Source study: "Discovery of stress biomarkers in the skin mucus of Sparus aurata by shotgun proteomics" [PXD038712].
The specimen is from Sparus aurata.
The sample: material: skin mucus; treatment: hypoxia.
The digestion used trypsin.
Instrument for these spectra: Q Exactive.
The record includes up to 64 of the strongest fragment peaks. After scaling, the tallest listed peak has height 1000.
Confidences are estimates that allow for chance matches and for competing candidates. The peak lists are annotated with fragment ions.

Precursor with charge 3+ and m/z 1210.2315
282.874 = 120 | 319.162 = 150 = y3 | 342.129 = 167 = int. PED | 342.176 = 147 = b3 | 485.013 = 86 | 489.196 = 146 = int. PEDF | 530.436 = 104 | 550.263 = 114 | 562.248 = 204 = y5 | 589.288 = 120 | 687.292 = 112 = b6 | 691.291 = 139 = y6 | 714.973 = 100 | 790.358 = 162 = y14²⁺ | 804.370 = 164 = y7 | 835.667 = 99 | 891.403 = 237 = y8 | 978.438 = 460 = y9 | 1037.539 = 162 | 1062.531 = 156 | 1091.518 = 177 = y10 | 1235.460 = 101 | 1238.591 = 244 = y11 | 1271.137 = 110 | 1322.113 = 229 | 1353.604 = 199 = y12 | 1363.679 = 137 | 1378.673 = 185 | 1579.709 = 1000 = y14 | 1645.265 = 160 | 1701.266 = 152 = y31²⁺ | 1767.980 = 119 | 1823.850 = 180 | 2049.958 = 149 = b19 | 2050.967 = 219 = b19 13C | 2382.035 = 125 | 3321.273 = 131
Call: NLNEDTTSLSFSRDELGGLPEDFLSSLEQDGDK (very likely, 90%)
Modifications: none
Precursor mass error: +0.7 ppm
Intensity explained: 62%
Bonds covered: 13 of 32
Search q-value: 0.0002
Species: Sparus aurata